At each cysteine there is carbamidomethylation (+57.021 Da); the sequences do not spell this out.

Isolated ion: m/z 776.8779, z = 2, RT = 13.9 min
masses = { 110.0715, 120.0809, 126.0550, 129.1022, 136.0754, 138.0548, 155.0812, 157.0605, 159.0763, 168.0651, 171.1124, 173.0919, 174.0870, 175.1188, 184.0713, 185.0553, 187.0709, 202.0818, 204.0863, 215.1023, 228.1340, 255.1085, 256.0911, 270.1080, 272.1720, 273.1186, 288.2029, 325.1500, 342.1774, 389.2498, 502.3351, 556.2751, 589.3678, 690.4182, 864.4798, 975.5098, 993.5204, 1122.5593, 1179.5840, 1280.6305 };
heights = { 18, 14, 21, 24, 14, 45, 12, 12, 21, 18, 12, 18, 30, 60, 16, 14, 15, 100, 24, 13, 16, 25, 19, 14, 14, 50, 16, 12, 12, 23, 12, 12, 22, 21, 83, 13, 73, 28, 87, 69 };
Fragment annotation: 175.1188: y1 +R, 288.2029: y2 +I, 389.2498: y3 +T, 502.3351: y4 +L, 589.3678: y5 +S, 690.4182: y6 +T, 864.4798: y8 +SS, 993.5204: y9 +E, 1122.5593: y10 +E, 1179.5840: y11 +G, 1280.6305: y12 +T, 202.0818: b2 +NS, 273.1186: b3 +A, 975.5098: y9-H2O, 184.0713: b2-H2O, 185.0553: b2-NH3, 255.1085: b3-H2O, 256.0911: b3-NH3, 174.0870: a2, 155.0812: int AT-H2O, 159.0763: int SA, 173.0919: int AT, 187.0709: int GE
Top hit: NSATGEESSTSLTIR
Assignment confidence: 99%
Close rivals: none in contention
Modified residues: none
Formula: C61H105N19O28
Mass error: +2.3 ppm
Bonds covered: 12 of 14
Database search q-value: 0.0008
From protein: Pregnancy-specific beta-1-glycoprotein 11 (PSG11, Q9UQ72)
Observed mass: 1551.741 Da

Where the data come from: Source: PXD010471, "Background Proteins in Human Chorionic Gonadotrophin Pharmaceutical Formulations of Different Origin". The sample material stems from Homo sapiens. Protease for the digest: trypsin. The spectra come from Q Exactive, and fragmentation was by HCD.